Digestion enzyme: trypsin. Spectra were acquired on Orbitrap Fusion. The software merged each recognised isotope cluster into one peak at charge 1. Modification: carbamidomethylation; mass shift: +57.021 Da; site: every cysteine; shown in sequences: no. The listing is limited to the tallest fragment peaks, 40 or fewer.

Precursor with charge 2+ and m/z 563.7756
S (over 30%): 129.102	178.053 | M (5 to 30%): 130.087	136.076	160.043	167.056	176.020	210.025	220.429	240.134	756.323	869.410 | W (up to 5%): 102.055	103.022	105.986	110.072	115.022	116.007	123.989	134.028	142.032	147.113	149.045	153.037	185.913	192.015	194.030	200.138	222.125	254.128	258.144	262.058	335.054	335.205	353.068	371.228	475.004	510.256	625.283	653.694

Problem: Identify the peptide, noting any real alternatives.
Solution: EKLMDYAEK, probability 99%

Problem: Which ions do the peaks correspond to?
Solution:
* 129.10 = y1-H2O
* 869.41 = y7
* 240.13 = b2-H2O
* 756.32 = y6
* 130.09 = y1-NH3
* 136.08 = imm(Y)
* 147.11 = y1
* 510.26 = y4
* 258.14 = b2
* 625.28 = y5
* 371.23 = b3
* 102.06 = a1

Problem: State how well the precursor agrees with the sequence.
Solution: Calculated m/z 563.7761 implies an error of -0.9 ppm.

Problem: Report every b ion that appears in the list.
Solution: b2 and b3.

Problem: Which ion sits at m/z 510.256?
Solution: That's y4 at m/z 510.256, in other words the last 4 residues (YAEK), charge 1+.

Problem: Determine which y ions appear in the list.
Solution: y1, y4, y5, y6 and y7.